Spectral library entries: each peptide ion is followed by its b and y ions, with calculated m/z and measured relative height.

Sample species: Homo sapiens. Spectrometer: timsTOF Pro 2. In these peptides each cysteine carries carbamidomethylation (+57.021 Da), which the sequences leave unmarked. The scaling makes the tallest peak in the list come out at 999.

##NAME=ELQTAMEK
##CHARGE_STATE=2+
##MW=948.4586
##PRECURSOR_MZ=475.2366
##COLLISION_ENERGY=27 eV
|M/Z|height|assignment|
|---|---|---|
|243.134|231|b2|
|276.155|77|y2|
|407.196|417|y3|
|472.240|185|b4|
|478.233|320|y4|
|579.281|999|y5|
|707.339|567|y6|
|820.423|285|y7|

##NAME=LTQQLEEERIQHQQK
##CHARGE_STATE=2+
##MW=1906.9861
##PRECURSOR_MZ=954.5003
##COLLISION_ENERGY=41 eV
|M/Z|height|assignment|
|---|---|---|
|403.230|633|y3|
|540.289|394|y4|
|584.340|760|b5|
|668.347|619|y5|
|971.468|999|b8|
|1368.712|141|b11|
|1505.771|591|b12|

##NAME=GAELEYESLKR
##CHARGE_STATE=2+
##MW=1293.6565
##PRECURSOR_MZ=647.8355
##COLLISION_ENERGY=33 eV
|M/Z|height|assignment|
|---|---|---|
|258.108|486|b3|
|303.214|202|y2|
|371.193|445|b4|
|416.298|147|y3|
|500.235|130|b5|
|503.330|335|y4|
|632.373|722|y5|
|663.298|113|b6|
|792.341|417|b7|
|795.436|671|y6|
|879.373|79|b8|
|924.479|999|y7|
|992.457|205|b9|
|1037.563|575|y8|
|1120.552|147|b10|
|1166.605|38|y9|

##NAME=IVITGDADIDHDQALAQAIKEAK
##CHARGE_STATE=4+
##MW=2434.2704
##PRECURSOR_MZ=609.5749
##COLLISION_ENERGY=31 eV
|M/Z|height|assignment|
|---|---|---|
|213.160|233|b2|
|326.244|196|b3|
|347.193|156|y3|
|394.237|178|y7++|
|427.292|196|b4|
|429.756|316|y8++|
|475.287|149|y4|
|486.298|294|y9++|
|585.846|185|y11++|
|588.372|98|y5|
|643.359|98|y12++|
|659.409|356|y6|
|711.889|178|y13++|
|769.402|410|y14++|
|785.404|218|b8|
|787.467|247|y7|
|825.944|378|y15++|
|858.504|338|y8|
|883.458|203|y16++|
|918.976|214|y17++|
|971.588|338|y9|
|976.490|91|y18++|
|1005.000|999|y19++|
|1042.625|124|y10|
|1055.524|792|y20++|
|1170.684|225|y11|
|1422.770|164|y13|

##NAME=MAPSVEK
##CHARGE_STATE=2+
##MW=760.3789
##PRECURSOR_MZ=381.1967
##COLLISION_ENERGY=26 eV
|M/Z|height|assignment|
|---|---|---|
|276.155|378|y2|
|375.224|136|y3|
|462.256|378|y4|
|559.309|999|y5|
|630.346|260|y6|

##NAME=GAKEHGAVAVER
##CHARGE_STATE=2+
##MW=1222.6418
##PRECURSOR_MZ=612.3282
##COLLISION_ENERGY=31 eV
|M/Z|height|assignment|
|---|---|---|
|386.203|790|b4|
|474.267|983|y4|
|523.262|628|b5|
|573.336|999|y5|
|580.284|161|b6|
|644.373|177|y6|
|701.394|886|y7|
|838.453|967|y8|
|920.495|370|b10|
|967.496|758|y9|

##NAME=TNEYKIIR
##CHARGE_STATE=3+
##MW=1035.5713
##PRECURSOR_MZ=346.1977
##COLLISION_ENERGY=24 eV
|M/Z|height|assignment|
|---|---|---|
|216.098|465|b2|
|288.203|999|y2|
|401.287|982|y3|
|468.269|568|y7++|
|529.382|844|y4|
|692.445|293|y5|
|821.488|310|y6|

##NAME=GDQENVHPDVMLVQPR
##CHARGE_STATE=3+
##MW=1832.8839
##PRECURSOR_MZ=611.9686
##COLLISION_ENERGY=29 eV
|M/Z|height|assignment|
|---|---|---|
|272.172|173|y2|
|301.114|359|b3|
|372.215|59|y6++|
|400.230|239|y3|
|430.157|166|b4|
|499.299|936|y4|
|527.789|476|y9++|
|544.200|132|b5|
|546.241|208|b10++|
|596.319|457|y10++|
|611.761|303|b11++|
|612.383|503|y5|
|643.268|215|b6|
|645.853|310|y11++|
|668.304|151|b12++|
|702.874|767|y12++|
|717.838|149|b13++|
|743.423|366|y6|
|767.396|999|y13++|
|780.327|78|b7|
|831.425|647|y14++|
|842.492|122|y7|
|957.519|171|y8|
|992.407|120|b9|
|1054.571|293|y9|
|1091.475|137|b10|
|1191.630|54|y10|
|1222.516|127|b11|
|1335.600|169|b12|

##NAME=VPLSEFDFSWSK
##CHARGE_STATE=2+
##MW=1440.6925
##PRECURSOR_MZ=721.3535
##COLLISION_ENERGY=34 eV
|M/Z|height|assignment|
|---|---|---|
|197.128|681|b2|
|234.145|416|y2|
|310.213|716|b3|
|397.245|424|b4|
|420.224|583|y3|
|507.256|999|y4|
|526.287|362|b5|
|654.325|716|y5|
|673.356|548|b6|
|769.352|575|y6|
|788.383|354|b7|
|916.420|893|y7|
|935.451|336|b8|
|1022.483|203|b9|
|1045.463|318|y8|
|1132.495|628|y9|
|1208.562|389|b10|
|1245.579|389|y10|
|1342.631|292|y11|

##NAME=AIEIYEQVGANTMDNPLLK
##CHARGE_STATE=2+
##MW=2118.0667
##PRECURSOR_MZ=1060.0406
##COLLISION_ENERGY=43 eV
|M/Z|height|assignment|
|---|---|---|
|260.197|577|y2|
|314.171|474|b3|
|427.255|614|b4|
|470.334|859|y4|
|584.377|562|y5|
|590.318|733|b5|
|699.404|999|y6|
|719.361|873|b6|
|830.444|333|y7|
|847.420|718|b7|
|931.492|548|y8|
|946.488|814|b8|
|1003.509|355|b9|
|1045.535|725|y9|
|1074.547|466|b10|
|1116.572|252|y10|
|1173.593|637|y11|
|1188.589|192|b11|
|1272.662|577|y12|
|1289.637|363|b12|
|1400.720|333|y13|
|1420.678|266|b13|
|1529.763|207|y14|
|1535.705|74|b14|

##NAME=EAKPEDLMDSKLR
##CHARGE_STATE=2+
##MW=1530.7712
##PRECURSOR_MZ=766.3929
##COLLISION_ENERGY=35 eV
|M/Z|height|assignment|
|---|---|---|
|416.298|999|y3|
|618.357|597|y5|
|670.304|305|b6|
|749.397|763|y6|
|862.482|513|y7|
|914.429|652|b8|
|1029.456|985|b9|
|1106.551|139|y9|
|1203.604|527|y10|

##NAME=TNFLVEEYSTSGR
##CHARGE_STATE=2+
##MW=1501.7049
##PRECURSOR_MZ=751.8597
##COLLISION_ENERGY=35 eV
|M/Z|height|assignment|
|---|---|---|
|216.098|575|b2|
|363.166|631|b3|
|476.250|820|b4|
|507.252|490|y5|
|575.319|575|b5|
|670.315|471|y6|
|704.361|236|b6|
|799.358|500|y7|
|833.404|641|b7|
|928.401|999|y8|
|996.467|415|b8|
|1027.469|895|y9|
|1140.553|415|y10|
|1184.547|641|b10|
|1287.622|104|y11|

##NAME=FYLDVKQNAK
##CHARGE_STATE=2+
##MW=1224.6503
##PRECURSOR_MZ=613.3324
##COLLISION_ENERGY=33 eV
|M/Z|height|assignment|
|---|---|---|
|311.139|602|b2|
|460.251|428|y4|
|539.250|951|b4|
|588.346|999|y5|
|638.318|602|b5|
|687.415|317|y6|
|802.442|380|y7|
|915.526|587|y8|
|1008.515|428|b8|
|1078.589|714|y9|
|1079.552|714|b9|